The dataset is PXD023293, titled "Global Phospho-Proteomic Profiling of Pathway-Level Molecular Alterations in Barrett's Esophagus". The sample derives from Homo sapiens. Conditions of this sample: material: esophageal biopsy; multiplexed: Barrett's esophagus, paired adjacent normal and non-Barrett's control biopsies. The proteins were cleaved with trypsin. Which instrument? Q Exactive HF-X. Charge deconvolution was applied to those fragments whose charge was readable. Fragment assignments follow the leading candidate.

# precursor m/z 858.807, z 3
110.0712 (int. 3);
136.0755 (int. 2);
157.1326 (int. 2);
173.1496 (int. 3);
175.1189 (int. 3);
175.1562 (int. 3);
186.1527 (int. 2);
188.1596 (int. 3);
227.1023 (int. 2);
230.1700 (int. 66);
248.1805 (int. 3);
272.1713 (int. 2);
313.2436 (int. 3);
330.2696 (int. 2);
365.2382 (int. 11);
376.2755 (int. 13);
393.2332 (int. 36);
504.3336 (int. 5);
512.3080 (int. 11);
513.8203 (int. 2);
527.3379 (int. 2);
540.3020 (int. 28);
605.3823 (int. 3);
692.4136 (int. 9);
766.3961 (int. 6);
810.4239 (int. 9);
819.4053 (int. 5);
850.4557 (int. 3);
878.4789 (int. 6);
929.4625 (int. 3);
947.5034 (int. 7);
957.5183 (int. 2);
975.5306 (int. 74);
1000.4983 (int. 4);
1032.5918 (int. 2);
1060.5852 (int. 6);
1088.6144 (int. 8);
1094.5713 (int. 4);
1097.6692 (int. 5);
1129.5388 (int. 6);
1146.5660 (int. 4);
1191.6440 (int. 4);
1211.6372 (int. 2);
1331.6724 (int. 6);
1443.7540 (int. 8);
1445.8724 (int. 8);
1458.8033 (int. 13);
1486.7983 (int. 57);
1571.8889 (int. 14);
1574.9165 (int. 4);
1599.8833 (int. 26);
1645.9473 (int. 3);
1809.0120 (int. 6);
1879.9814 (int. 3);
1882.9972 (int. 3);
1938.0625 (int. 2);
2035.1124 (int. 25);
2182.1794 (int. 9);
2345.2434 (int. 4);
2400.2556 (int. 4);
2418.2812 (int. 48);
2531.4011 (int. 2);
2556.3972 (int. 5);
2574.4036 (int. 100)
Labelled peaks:
376.2755 → y1 +K[TMT6plex]
504.3336 → y2 +Q
605.3823 → y3 +T
692.4136 → y4 +S
878.4789 → y6 +GE
975.5306 → y7 +P
1088.6144 → y8 +I
1445.8724 → y9 +K[TMT6plex]
1574.9165 → y10 +E
1645.9473 → y11 +A
1809.0120 → y12 +Y
1938.0625 → y13 +E
2035.1124 → y14 +P
2182.1794 → y15 +F
393.2332 → b1 +[TMT6plex]-Y
540.3020 → b2 +F
766.3961 → b4 +PE
929.4625 → b5 +Y
1000.4983 → b6 +A
1129.5388 → b7 +E
1486.7983 → b8 +K[TMT6plex]
1599.8833 → b9 +I
1882.9972 → b12 +PGE
957.5183 → y7-H2O
365.2382 → a1
512.3080 → a2
1458.8033 → a8
1571.8889 → a9
2574.4036 → precursor
227.1023 → internal-PE
947.5034 → internal-PEYAEK[TMT6plex]
136.0755 → immonium Y
230.1700 → intact tag
Matches:
* [TMT6plex]-YFPEYAEK[TMT6plex]IPGESTQK[TMT6plex]	near certain
PTMs: a TMT 6/10/11-plex tag on the N-terminus, a TMT 6/10/11-plex tag on K8 and a TMT 6/10/11-plex tag on K16 | Chemical formula: C111[13C]12H187N22[15N]3O34 | Calculated mass: 2573.3986 Da | Share of listed intensity explained: 79% | Bonds covered: 14 of 15 | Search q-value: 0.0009 | From protein: Omega-amidase NIT2 (NIT2, Q9NQR4) | Location: 53-68 | Taxon: Homo sapiens | Measured neutral mass: 2573.399 Da | Order taken from the database: G11-E12